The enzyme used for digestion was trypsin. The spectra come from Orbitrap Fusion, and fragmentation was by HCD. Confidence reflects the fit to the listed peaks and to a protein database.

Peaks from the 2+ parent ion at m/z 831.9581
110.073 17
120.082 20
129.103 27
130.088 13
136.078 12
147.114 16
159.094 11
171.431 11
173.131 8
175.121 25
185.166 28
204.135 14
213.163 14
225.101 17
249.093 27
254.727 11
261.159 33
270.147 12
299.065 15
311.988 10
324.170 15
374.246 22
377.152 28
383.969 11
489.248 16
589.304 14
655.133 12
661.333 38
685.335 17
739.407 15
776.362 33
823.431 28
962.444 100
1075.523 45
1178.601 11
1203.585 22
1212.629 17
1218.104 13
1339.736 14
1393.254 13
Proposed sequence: VSHKDYDAIFILGGK (confidence 90%)
Chemical formula: C77H119N19O22
Calculated monoisotopic mass: 1661.8777 Da
Mass error: +14.4 ppm
Matched intensity: 28%
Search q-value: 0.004
Annotated peaks: 110.073 -> Imm-H; 120.082 -> Imm-F; 129.103 -> y(1)-H2O; 130.088 -> y(1)-NH3; 136.078 -> Imm-Y; 147.114 -> y(1); 204.135 -> y(2); 261.159 -> y(3); 324.170 -> b(3); 374.246 -> y(4); 823.431 -> precursor-NH3^2; 1339.736 -> y(12)
Looks chimeric with: LVTM(ox)QIWDTAGQER, 2+, precursor 832.42. Ions: 175.121 -> y(1); 213.163 -> b(2); 489.248 -> y(4); 589.304 -> b(5); 661.333 -> y(6); 776.362 -> y(7); 962.444 -> y(8); 1075.523 -> y(9); 1203.585 -> y(10)